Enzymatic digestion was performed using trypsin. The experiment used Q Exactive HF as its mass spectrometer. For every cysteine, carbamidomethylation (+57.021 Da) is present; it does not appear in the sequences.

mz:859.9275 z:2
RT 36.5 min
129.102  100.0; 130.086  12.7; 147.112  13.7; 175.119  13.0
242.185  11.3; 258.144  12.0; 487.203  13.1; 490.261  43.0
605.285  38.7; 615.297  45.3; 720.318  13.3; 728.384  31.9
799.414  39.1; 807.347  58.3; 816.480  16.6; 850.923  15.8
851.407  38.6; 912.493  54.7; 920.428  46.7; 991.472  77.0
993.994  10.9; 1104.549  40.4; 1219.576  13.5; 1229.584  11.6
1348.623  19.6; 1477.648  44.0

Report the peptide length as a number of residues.
It has 15 residues.

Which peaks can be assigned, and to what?
y1-18 = 129.102; y1-17 = 130.086; y1 = 147.112; b2 = 242.185; y2-17 = 258.144; LEED internal = 487.203; y4 = 490.261; y5 = 605.285; b5 = 615.297; y6 = 720.318; b6 = 728.384; b7 = 799.414; y7 = 807.347; p-18(2+) = 850.923; p-17(2+) = 851.407; b8 = 912.493; y8 = 920.428; y9 = 991.472; y10 = 1104.549; y11 = 1219.576; b11 = 1229.584; y12 = 1348.623; y13 = 1477.648

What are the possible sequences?
KLEEDIALSDDTNQK (0.99)

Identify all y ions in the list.
y1, y4, y5, y6, y7, y8, y9, y10, y11, y12 and y13.

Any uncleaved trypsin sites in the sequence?
1, located after K1.

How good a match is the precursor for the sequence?
Since the calculated m/z is 859.9258, the error works out to +2.0 ppm.